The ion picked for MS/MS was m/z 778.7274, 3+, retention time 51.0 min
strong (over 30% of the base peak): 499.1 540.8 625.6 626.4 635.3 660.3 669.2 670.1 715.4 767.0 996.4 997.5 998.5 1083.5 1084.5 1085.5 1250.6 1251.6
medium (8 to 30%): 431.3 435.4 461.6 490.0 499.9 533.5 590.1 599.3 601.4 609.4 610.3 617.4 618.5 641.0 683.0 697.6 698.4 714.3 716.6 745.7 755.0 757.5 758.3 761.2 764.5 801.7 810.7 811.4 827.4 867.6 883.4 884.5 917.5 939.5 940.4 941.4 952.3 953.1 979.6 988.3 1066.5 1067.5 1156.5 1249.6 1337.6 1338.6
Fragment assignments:
431.3: y4
599.3: b5
601.4: y6
610.3: b13-18(2+)
617.4: y13-18(2+)
626.4: y13(2+)
670.1: y14(2+) or b14(2+)
698.4: y15(2+)
714.3: b6
755.0: b16(2+)
867.6: b18(2+)
883.4: y9
939.5: b9
988.3: b21(2+)
996.4: y10 or b10
1083.5: b11
1251.6: y13
1338.6: y14 or b14
Possible identities:
- (+229.16)-GSPGADGPAGSPGTP(+15.99)GPQGIAGQR (35%)
Neutral mass: 2333.160 Da

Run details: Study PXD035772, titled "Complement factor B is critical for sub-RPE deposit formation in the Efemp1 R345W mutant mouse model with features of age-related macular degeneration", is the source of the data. The sample derives from Mus musculus. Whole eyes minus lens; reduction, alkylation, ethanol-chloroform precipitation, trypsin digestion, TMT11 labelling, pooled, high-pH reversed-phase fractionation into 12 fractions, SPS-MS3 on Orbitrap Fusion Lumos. Cleavage enzyme: trypsin. Acquired on Orbitrap Fusion Lumos with CID. Expect fragment mass errors of up to 0.5 m/z.